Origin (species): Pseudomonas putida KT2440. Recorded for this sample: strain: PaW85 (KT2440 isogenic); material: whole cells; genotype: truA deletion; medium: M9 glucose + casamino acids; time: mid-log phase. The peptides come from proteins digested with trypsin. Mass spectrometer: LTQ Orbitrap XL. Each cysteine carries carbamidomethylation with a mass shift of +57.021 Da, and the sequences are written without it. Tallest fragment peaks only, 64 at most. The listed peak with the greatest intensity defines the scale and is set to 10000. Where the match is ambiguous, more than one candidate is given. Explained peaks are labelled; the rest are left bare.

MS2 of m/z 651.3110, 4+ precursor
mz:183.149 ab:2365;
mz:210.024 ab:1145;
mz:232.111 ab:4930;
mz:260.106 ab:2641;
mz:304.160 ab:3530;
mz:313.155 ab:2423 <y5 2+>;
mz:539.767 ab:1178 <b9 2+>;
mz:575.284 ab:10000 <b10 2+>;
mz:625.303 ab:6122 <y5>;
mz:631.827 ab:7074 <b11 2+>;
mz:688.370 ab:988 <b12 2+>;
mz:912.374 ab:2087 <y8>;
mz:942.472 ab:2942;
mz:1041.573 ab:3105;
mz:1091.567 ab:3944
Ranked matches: {"HLEERGDQLAIIWEGDDPSEHR": 0.90}
Modified residues: none
Monoisotopic mass: 2601.2208 Da
Matched intensity: 55%
Bond coverage: 6 of 21